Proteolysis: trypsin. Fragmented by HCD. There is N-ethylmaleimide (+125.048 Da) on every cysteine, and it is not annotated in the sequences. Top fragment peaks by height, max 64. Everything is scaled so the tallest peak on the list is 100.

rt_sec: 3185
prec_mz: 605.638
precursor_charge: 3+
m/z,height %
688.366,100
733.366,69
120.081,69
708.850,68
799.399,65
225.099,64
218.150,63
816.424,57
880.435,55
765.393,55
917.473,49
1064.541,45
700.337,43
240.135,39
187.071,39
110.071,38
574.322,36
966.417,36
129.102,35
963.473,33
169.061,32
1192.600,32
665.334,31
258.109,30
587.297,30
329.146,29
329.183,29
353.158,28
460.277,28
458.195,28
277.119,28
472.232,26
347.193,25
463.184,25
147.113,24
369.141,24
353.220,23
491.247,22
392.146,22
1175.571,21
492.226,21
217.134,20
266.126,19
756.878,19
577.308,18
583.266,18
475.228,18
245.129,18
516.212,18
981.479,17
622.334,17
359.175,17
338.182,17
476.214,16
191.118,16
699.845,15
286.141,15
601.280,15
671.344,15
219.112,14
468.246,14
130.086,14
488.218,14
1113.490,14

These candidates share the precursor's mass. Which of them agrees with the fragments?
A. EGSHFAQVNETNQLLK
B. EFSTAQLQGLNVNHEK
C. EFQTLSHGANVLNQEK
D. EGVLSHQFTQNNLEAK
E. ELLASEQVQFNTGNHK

D, sequence EGVLSHQFTQNNLEAK. Matched b and y ions per candidate: 2 for A, 2 for B, 2 for C, 15 for D and 1 for E.

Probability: 99%
Interpreted peaks: 110.071 [imm H] | 120.081 [imm F] | 129.102 [y1-18] | 130.086 [y1-17] | 147.113 [y1] | 169.061 [b2-18] | 187.071 [b2] | 218.150 [y2] | 225.099 [int SH] | 266.126 [int HQ] | 286.141 [b3] | 329.183 [y3-18] | 338.182 [int LSH] | 347.193 [y3] | 353.158 [int SHQ] | 460.277 [y4] | 468.246 [b5-18] | 491.247 [b9-18^2] | 574.322 [y5] | 665.334 [y11^2] | 671.344 [y6-17] | 688.366 [y6] | 699.845 [y12-18^2] | 700.337 [y12-17^2] | 708.850 [y12^2] | 733.366 [b7-18] | 756.878 [y13-17^2] | 765.393 [y13^2] | 816.424 [y7] | 880.435 [b8-18] | 917.473 [y8] | 981.479 [b9-18] | 1064.541 [y9] | 1175.571 [y10-17] | 1192.600 [y10]